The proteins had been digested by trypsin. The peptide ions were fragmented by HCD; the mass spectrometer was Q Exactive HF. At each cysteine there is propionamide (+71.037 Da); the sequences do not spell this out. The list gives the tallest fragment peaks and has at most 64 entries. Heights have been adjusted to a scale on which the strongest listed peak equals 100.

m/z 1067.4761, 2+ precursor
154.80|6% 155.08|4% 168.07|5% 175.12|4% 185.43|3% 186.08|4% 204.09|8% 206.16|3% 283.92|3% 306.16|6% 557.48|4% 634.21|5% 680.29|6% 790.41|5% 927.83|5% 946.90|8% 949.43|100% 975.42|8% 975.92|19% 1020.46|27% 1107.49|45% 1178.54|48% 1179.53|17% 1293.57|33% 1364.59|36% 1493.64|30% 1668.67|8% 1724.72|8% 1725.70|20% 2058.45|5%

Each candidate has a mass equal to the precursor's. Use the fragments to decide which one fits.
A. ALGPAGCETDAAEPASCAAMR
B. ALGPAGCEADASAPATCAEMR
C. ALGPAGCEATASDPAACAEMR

Option B.

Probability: 99%
Annotated peaks: 155.08 internal GP, 175.12 y1, 306.16 y2, 680.29 y5, 946.90 y18^2, 949.43 y8, 975.42 y19^2, 1020.46 y9, 1107.49 y10, 1178.54 y11, 1293.57 y12, 1364.59 y13, 1493.64 y14, 1724.72 y16